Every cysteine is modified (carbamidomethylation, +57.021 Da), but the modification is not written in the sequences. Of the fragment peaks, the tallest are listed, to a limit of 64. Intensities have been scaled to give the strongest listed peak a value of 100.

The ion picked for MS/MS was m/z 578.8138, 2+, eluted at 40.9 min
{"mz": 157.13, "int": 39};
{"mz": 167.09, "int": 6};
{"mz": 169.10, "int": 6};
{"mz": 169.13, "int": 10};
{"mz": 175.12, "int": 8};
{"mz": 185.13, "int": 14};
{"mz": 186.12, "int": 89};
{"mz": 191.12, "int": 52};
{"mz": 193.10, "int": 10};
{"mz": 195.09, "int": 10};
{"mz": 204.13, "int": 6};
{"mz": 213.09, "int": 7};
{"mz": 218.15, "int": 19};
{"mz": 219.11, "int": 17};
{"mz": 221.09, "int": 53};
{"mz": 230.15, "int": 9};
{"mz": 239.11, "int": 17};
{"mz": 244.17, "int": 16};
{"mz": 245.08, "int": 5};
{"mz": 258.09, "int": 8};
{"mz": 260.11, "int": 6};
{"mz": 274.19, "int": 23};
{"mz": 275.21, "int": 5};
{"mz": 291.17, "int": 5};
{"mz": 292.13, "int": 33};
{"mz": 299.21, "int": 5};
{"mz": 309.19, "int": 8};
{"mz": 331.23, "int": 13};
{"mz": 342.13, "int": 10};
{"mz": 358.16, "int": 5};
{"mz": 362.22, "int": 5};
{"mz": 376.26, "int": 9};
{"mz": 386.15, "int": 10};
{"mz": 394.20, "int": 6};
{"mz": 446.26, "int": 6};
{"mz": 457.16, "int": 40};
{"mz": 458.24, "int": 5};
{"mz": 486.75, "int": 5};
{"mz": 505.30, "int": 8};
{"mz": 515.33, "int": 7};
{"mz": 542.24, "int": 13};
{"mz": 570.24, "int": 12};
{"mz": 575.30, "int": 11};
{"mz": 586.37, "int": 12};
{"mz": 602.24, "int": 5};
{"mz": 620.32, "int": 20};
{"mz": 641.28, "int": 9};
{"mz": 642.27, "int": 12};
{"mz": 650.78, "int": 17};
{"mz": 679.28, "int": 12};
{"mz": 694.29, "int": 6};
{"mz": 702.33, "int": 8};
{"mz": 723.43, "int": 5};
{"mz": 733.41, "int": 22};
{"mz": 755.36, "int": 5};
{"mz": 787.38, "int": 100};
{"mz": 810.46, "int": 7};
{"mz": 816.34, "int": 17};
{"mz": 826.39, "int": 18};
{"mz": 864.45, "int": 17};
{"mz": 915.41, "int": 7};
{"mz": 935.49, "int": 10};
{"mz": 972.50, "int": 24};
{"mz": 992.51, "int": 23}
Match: ALGKPDEDIAK
Probability correct: 0.99
Modified residues: none
Calculated mass: 1155.6136 Da
Explained intensity: 34%
Bonds covered: 6 of 10
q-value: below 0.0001
From protein: Putative NAD(P)H nitroreductase (SPO0935, Q5LUW7)
Organism: Ruegeria pomeroyi
Order not fixed by the main ion series: A1-L2, G3-K4, P5-D6, A10-K11
Peak assignments:
{"mz": 157.13, "int": 39} a2;
{"mz": 167.09, "int": 6} unassigned;
{"mz": 169.10, "int": 6} unassigned;
{"mz": 169.13, "int": 10} unassigned;
{"mz": 175.12, "int": 8} unassigned;
{"mz": 185.13, "int": 14} b2;
{"mz": 186.12, "int": 89} unassigned;
{"mz": 191.12, "int": 52} unassigned;
{"mz": 193.10, "int": 10} unassigned;
{"mz": 195.09, "int": 10} unassigned;
{"mz": 204.13, "int": 6} unassigned;
{"mz": 213.09, "int": 7} unassigned;
{"mz": 218.15, "int": 19} y2;
{"mz": 219.11, "int": 17} unassigned;
{"mz": 221.09, "int": 53} unassigned;
{"mz": 230.15, "int": 9} unassigned;
{"mz": 239.11, "int": 17} unassigned;
{"mz": 244.17, "int": 16} unassigned;
{"mz": 245.08, "int": 5} unassigned;
{"mz": 258.09, "int": 8} unassigned;
{"mz": 260.11, "int": 6} unassigned;
{"mz": 274.19, "int": 23} unassigned;
{"mz": 275.21, "int": 5} unassigned;
{"mz": 291.17, "int": 5} unassigned;
{"mz": 292.13, "int": 33} unassigned;
{"mz": 299.21, "int": 5} int(LGK);
{"mz": 309.19, "int": 8} unassigned;
{"mz": 331.23, "int": 13} y3;
{"mz": 342.13, "int": 10} int(PDE);
{"mz": 358.16, "int": 5} int(EDI);
{"mz": 362.22, "int": 5} unassigned;
{"mz": 376.26, "int": 9} unassigned;
{"mz": 386.15, "int": 10} unassigned;
{"mz": 394.20, "int": 6} y7^2;
{"mz": 446.26, "int": 6} y4;
{"mz": 457.16, "int": 40} int(PDED);
{"mz": 458.24, "int": 5} unassigned;
{"mz": 486.75, "int": 5} y9^2;
{"mz": 505.30, "int": 8} unassigned;
{"mz": 515.33, "int": 7} unassigned;
{"mz": 542.24, "int": 13} unassigned;
{"mz": 570.24, "int": 12} unassigned;
{"mz": 575.30, "int": 11} y5;
{"mz": 586.37, "int": 12} unassigned;
{"mz": 602.24, "int": 5} unassigned;
{"mz": 620.32, "int": 20} unassigned;
{"mz": 641.28, "int": 9} int(PDEDIA);
{"mz": 642.27, "int": 12} unassigned;
{"mz": 650.78, "int": 17} unassigned;
{"mz": 679.28, "int": 12} unassigned;
{"mz": 694.29, "int": 6} unassigned;
{"mz": 702.33, "int": 8} unassigned;
{"mz": 723.43, "int": 5} unassigned;
{"mz": 733.41, "int": 22} unassigned;
{"mz": 755.36, "int": 5} unassigned;
{"mz": 787.38, "int": 100} y7;
{"mz": 810.46, "int": 7} unassigned;
{"mz": 816.34, "int": 17} unassigned;
{"mz": 826.39, "int": 18} b8;
{"mz": 864.45, "int": 17} unassigned;
{"mz": 915.41, "int": 7} unassigned;
{"mz": 935.49, "int": 10} unassigned;
{"mz": 972.50, "int": 24} y9;
{"mz": 992.51, "int": 23} b10-H2O
Another precursor seems to contribute: AFESPCQVHNNCSGK, charge 3, m/z 578.92; its peaks: y2 204.13, b2 219.11, y3 291.17, y6 679.28, y7 816.34, y8 915.41

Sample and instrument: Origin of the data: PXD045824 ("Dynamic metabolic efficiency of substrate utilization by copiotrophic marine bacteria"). Species in the dataset: Alteromonas macleodii and Ruegeria pomeroyi DSS-3. Recorded for this sample: strain: DSS-3; material: cells; medium: glucose + acetate. Proteolysis: trypsin. Spectra were acquired on Orbitrap Fusion.